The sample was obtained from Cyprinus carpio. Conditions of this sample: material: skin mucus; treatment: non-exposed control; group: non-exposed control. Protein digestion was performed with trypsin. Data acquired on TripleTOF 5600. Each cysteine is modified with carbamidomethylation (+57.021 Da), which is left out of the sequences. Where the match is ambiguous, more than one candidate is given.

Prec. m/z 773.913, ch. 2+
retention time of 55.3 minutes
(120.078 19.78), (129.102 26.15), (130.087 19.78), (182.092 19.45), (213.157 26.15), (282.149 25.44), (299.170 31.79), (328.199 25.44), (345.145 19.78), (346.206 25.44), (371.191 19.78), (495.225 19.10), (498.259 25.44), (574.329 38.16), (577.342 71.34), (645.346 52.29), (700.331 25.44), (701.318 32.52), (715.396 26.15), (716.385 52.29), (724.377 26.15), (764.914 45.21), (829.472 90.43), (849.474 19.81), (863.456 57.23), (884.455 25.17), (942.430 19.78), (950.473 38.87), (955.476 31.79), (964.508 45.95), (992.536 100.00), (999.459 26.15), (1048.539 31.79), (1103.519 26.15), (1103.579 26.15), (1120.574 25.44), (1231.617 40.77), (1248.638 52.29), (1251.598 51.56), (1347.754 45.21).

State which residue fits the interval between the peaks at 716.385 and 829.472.
Delta = 113.087; match: leucine or isoleucine (L/I) (residue mass 113.084).

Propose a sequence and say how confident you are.
QAVQQYLAAIDQAK, probability 99%

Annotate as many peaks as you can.
- y9+, 992.536
- y8+, 829.472
- y6+, 645.346
- y7+, 716.385
- y11+, 1248.638
- prec-H2O++, 764.914
- y11-NH3+, 1231.617
- b6-NH3+, 701.318
- b3+, 299.170
- b9-H2O+, 955.476
- y1-H2O+, 129.102
- y10-NH3+, 1103.579
- b3-NH3+, 282.149
- y3+, 346.206
- b6-H2O+, 700.331
- y10+, 1120.574
- b8-H2O+, 884.455
- y1-NH3+, 130.087
- AAID internal, 371.191
- b2-H2O+, 182.092

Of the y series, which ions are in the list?
y3, y6, y7, y8, y9, y10 and y11.

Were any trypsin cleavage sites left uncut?
No.

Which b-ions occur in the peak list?
b3.